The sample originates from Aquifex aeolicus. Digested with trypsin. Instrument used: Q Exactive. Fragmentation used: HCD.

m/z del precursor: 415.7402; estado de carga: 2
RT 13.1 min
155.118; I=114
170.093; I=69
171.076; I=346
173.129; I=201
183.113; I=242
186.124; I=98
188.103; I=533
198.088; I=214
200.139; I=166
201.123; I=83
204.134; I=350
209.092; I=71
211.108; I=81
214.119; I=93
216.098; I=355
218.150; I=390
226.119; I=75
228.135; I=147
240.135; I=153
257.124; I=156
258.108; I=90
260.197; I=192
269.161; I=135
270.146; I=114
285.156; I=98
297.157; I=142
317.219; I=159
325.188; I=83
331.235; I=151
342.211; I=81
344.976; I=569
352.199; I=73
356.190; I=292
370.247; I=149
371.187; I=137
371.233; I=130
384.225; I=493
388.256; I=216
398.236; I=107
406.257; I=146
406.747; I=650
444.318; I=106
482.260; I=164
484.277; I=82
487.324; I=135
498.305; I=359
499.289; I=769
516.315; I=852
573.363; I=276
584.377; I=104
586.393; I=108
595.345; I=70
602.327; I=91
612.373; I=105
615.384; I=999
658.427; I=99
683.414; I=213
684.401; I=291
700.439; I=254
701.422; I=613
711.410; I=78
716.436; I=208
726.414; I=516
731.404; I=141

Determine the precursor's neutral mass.
829.466 Da, i.e. (m/z − 1.00728) × 2.

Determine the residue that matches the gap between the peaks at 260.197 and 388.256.
Delta = 128.059; match: glutamine (Q) (residue mass 128.059).

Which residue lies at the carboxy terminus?
K, that is, lysine.

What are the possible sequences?
* NTVQQIK, probability 0.99

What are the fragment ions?
188.103 -> a2 | 198.088 -> b2-18 | 216.098 -> b2 | 260.197 -> y2 | 297.157 -> b3-18 | 370.247 -> y3-18 | 371.233 -> y3-17 | 388.256 -> y3 | 498.305 -> y4-18 | 499.289 -> y4-17 | 516.315 -> y4 | 615.384 -> y5 | 716.436 -> y6
Probably co-isolated: KQELLAK (2+), giving 218.150 -> y2 | 331.235 -> y3 | 444.318 -> y4 | 573.363 -> y5 | 612.373 -> b5 | 683.414 -> b6 | 701.422 -> y6